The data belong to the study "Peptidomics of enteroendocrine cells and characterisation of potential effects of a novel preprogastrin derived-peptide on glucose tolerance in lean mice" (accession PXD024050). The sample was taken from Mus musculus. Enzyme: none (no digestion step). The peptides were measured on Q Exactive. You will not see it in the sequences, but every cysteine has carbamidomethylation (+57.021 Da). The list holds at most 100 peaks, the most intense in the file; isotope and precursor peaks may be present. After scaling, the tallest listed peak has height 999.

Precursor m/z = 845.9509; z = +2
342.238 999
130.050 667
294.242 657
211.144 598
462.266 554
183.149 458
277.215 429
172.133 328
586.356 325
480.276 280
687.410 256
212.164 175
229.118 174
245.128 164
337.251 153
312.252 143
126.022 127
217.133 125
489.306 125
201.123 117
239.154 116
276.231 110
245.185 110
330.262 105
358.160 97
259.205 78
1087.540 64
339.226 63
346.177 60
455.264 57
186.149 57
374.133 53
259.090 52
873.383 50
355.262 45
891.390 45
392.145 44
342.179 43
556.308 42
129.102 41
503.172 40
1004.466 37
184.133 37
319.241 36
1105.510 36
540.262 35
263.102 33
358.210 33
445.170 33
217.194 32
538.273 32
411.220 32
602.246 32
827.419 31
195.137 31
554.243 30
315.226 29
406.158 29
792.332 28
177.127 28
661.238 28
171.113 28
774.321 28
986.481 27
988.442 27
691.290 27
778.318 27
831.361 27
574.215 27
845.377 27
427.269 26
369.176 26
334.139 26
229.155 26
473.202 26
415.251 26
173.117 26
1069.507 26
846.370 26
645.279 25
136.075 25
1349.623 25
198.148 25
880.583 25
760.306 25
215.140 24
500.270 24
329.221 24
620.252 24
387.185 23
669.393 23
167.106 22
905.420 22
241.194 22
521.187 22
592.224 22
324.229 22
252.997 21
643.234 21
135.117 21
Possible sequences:
1. VEEFDASLLTPFPLL, probability 99%
Elemental formula: C81H123N15O24; Calculated mass: 1689.8865 Da; Precursor mass error: +0.4 ppm; Stretches of unproven order: V1-E2, F4-D5
Peak annotations: {"342.238": "y3", "586.356": "y5", "687.410": "y6", "229.118": "b2", "489.306": "y4", "201.123": "a2", "245.185": "y2", "358.160": "b3", "346.177": "internal-TPF", "455.264": "internal-PFPL", "374.133": "internal-EFD-H2O", "392.145": "internal-EFD", "342.179": "internal-PFP", "358.210": "internal-FPL", "602.246": "b5-H2O", "406.158": "internal-EEF", "986.481": "b9-H2O", "691.290": "b6", "778.318": "b7", "334.139": "internal-FDA", "415.251": "internal-SLLT", "760.306": "b7-H2O", "620.252": "b5", "387.185": "internal-DASL", "669.393": "y6-H2O", "521.187": "internal-EEFD", "324.229": "y3-H2O"}